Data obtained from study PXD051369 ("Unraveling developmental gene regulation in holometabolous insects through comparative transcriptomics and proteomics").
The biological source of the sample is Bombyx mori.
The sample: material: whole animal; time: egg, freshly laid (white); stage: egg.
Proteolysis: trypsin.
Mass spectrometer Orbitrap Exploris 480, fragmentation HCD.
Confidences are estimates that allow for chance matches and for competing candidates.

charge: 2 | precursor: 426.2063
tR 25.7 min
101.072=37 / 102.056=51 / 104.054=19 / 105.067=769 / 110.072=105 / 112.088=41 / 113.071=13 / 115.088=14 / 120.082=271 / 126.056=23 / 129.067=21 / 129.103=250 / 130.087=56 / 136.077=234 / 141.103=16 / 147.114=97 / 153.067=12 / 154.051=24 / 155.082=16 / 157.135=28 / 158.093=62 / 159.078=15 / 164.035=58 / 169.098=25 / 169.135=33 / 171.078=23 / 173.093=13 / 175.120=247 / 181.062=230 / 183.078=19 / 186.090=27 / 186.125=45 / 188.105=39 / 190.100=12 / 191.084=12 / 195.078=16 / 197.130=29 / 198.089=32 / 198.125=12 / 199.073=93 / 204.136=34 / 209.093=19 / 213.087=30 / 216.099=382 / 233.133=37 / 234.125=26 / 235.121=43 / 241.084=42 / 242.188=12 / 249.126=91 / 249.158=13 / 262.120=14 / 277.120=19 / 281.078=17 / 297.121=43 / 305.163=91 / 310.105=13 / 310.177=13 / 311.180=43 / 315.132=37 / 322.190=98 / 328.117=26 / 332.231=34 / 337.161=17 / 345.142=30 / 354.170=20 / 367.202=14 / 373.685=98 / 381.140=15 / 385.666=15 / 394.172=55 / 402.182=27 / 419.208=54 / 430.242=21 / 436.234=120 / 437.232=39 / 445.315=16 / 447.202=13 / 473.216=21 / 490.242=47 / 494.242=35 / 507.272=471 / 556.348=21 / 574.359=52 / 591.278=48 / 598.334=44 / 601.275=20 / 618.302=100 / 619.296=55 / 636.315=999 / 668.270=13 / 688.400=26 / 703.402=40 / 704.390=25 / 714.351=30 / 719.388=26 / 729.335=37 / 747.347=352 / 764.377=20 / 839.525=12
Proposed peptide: SQEANFR, probability 0.99
PTMs: none; Calculated mass: 850.3933 Da; Precursor mass error: +5.5 ppm; Matched intensity: 53%; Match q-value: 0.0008; Observed mass: 850.398 Da
Assignments: 101.072: immonium Q, 102.056: immonium E, 112.088: immonium R-17, 120.082: immonium F, 158.093: y1-17, 175.120: y1, 186.090: internal-AN, 188.105: a2, 198.089: b2-18, 199.073: b2-17, 216.099: b2, 234.125: internal-NF-28, 262.120: internal-NF, 297.121: internal-EAN-18, 305.163: y2-17, 315.132: internal-EAN, 322.190: y2, 328.117: b3-17, 345.142: b3, 373.685: y6-18^2+, 419.208: y3-17, 436.234: y3, 490.242: y4-17, 507.272: y4, 618.302: y5-18, 636.315: y5, 747.347: y6-17, 764.377: y6